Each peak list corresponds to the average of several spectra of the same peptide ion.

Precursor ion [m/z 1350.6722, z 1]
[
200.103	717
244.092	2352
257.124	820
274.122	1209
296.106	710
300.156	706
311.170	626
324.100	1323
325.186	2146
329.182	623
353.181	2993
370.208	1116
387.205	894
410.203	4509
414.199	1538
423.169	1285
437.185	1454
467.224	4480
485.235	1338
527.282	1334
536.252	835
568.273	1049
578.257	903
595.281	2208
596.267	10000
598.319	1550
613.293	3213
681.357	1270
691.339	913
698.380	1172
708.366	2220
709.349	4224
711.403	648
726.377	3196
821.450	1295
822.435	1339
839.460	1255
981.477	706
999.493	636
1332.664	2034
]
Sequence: QAGLGGEIIC(+57.02)YVA
Chance of being right: 0.99
Bond coverage: 7 of 12; Protein match: Small ribosomal subunit protein uS8 (rpsH, P0A7W7); Species: Escherichia coli
Peak labels:
[
200.103	717 [b2]
244.092	2352 [int(GGE)]
257.124	820 [b3]
274.122	1209 [int(IC(+57.02))]
296.106	710 [int(C(+57.02)Y-CO)]
300.156	706 [int(GEI)]
311.170	626 [n/a]
324.100	1323 [int(C(+57.02)Y)]
325.186	2146 [n/a]
329.182	623 [n/a]
353.181	2993 [n/a]
370.208	1116 [b4]
387.205	894 [int(IIC(+57.02))]
410.203	4509 [n/a]
414.199	1538 [n/a]
423.169	1285 [int(C(+57.02)YV)]
437.185	1454 [int(IC(+57.02)Y)]
467.224	4480 [b6-NH3]
485.235	1338 [n/a]
527.282	1334 [n/a]
536.252	835 [int(IC(+57.02)YV)]
568.273	1049 [n/a]
578.257	903 [n/a]
595.281	2208 [b7-H2O]
596.267	10000 [b7-NH3]
598.319	1550 [n/a]
613.293	3213 [b7]
681.357	1270 [n/a]
691.339	913 [n/a]
698.380	1172 [a8]
708.366	2220 [b8-H2O]
709.349	4224 [b8-NH3]
711.403	648 [n/a]
726.377	3196 [b8]
821.450	1295 [b9-H2O]
822.435	1339 [b9-NH3]
839.460	1255 [b9]
981.477	706 [y9]
999.493	636 [b10]
1332.664	2034 [precursor-H2O]
]

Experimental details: Origin (species): Escherichia coli. Ions fragmented via HCD.